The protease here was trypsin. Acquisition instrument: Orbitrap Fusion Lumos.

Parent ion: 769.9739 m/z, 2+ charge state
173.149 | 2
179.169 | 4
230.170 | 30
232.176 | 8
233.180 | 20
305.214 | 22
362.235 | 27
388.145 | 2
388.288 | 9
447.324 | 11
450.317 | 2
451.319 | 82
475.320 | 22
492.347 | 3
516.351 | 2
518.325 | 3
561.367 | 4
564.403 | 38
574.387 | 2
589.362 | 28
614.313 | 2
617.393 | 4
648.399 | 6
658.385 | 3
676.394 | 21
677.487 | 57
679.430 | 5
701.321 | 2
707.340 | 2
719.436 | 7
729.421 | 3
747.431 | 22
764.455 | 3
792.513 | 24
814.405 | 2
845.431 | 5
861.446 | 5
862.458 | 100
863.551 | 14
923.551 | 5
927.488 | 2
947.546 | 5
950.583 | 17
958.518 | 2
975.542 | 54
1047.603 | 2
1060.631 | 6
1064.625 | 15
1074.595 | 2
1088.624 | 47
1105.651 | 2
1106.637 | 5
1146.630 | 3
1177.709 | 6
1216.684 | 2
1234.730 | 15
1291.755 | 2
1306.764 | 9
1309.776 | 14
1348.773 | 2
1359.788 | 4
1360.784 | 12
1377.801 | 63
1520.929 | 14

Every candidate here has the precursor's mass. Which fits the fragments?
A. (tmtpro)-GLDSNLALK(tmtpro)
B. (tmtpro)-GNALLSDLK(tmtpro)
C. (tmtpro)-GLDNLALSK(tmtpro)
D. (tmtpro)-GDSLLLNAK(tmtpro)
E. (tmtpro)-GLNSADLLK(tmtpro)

E fits best.

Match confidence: 99%
Fragment annotation: whole tag at 305.21; b1 at 362.24; int(NSAD) at 388.15; a2 at 447.32; y1 at 451.32; b2 at 475.32; a3 at 561.37; y2 at 564.40; b3 at 589.36; a4 at 648.40; b4-H2O at 658.39; b4 at 676.39; y3 at 677.49; a5 at 719.44; b5-H2O at 729.42; b5 at 747.43; y4 at 792.51; b6-NH3 at 845.43; b6 at 862.46; y5 at 863.55; a7 at 947.55; y6 at 950.58; b7-NH3 at 958.52; b7 at 975.54; y7-NH3 at 1047.60; a8 at 1060.63; y7 at 1064.63; b8 at 1088.62; y8 at 1177.71